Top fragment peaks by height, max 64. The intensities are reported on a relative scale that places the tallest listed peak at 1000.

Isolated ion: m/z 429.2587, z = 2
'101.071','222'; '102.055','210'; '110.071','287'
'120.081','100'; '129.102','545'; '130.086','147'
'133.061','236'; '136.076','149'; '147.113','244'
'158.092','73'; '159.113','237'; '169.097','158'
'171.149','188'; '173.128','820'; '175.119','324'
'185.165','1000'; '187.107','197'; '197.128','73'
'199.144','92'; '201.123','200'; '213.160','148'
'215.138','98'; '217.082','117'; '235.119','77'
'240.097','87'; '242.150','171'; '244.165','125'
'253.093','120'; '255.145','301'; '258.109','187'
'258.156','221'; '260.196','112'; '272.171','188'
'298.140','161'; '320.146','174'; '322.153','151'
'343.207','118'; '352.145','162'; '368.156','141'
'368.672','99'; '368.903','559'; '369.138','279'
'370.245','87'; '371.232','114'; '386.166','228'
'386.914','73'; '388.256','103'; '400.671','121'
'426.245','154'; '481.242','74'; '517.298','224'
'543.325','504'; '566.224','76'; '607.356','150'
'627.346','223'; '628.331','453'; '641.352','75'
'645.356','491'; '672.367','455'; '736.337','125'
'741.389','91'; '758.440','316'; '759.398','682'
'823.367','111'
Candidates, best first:
1. VLQEQLK	50%
2. VLQEQIK	50%
Neutral mass: 856.503 Da
Peak annotations, taking the likeliest candidate:
ion	m/z
y1	147.113
y2	260.196
y3	388.256
y4	517.298
y5	645.356
y6	758.440
b2	213.160
y1-H2O	129.102
y1-NH3	130.086
y3-H2O	370.245
y3-NH3	371.232
y5-H2O	627.346
y5-NH3	628.331
a2	185.165
QEQ-H2O internal	368.156
QEQ internal	386.166
Q immonium	101.071
E immonium	102.055

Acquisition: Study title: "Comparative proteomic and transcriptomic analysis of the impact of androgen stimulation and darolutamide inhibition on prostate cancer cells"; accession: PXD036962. Sample organism: Homo sapiens. Recorded for this sample: strain: VCaP; material: prostate cancer cell line. Digestion: trypsin. MS2 spectra: HCD, acquired on Q Exactive Plus.